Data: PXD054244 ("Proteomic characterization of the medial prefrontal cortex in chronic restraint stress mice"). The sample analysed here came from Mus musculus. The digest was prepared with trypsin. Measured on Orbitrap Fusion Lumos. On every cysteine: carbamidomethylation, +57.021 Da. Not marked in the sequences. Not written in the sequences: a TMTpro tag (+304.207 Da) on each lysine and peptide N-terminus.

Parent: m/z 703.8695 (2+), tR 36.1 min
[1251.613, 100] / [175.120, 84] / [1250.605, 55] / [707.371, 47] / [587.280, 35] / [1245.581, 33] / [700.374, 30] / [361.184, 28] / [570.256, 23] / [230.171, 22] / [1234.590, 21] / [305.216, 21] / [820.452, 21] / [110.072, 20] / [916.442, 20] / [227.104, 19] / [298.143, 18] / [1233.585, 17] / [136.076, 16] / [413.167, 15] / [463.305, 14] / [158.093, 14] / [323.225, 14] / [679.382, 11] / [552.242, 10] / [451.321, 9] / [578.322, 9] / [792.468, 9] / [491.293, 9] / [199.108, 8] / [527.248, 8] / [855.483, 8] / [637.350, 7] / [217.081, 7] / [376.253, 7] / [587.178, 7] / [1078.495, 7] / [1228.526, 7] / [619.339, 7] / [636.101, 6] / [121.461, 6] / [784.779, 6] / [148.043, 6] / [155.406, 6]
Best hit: WSEIPEADR
How sure: 0.99
Could also be: none close
Chemical formula: C56[13C]7H96N14[15N]2O20
Share of listed intensity explained: 51%
Backbone bonds with an ion: 6 of 8
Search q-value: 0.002
Protein match: Protein sidekick-2 (Sdk2, Q6V4S5)
Location: 1224-1232
Organism: Mus musculus
Observed mass: 1405.724 Da
Residues whose order the peaks leave open: P5-E6, A7-D8
Marked peaks:
158.09  y1-NH3
175.12  y1
199.11  int PE-CO
217.08  int SE
227.10  int PE
298.14  int PEA
305.22  intact tag
361.18  y3
413.17  int PEAD
463.31  a1
491.29  b1
570.26  y5-NH3
578.32  b2
587.28  y5
679.38  a3
700.37  y6
707.37  b3
820.45  b4
916.44  y8